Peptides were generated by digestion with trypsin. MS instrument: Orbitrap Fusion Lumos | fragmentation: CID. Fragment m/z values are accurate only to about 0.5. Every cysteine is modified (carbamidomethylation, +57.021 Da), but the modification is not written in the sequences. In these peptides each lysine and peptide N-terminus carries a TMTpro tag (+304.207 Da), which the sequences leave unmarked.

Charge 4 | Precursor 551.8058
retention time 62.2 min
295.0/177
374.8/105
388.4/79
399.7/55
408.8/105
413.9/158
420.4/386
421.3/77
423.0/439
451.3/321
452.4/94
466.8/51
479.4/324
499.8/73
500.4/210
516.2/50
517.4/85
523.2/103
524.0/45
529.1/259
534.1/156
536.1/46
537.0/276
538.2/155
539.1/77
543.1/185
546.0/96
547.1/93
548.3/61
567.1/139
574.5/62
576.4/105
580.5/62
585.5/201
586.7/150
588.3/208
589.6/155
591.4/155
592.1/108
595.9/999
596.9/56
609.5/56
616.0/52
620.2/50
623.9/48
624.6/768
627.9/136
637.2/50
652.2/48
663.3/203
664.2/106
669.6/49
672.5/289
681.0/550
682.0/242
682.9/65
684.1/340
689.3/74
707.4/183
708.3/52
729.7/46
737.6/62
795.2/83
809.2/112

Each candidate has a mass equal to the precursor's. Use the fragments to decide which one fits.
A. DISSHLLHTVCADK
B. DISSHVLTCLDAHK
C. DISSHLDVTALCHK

Pick C, DISSHLDVTALCHK.

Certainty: firm, 99%
Identified fragments: y1 at 451.3 | y2 at 588.3 | y3^2 at 374.8 | y6^2 at 517.4 | y7^2 at 567.1 | y8^2 at 624.6 | y9^2 at 681.0 | y13^3 at 595.9 | b1 at 420.4 | b4 at 707.4 | b5^2 at 423.0 | b6^2 at 479.4 | b7^2 at 537.0 | b12^2 at 809.2 | b1 13C at 421.3 | y1 13C at 452.4 | b4 13C at 708.3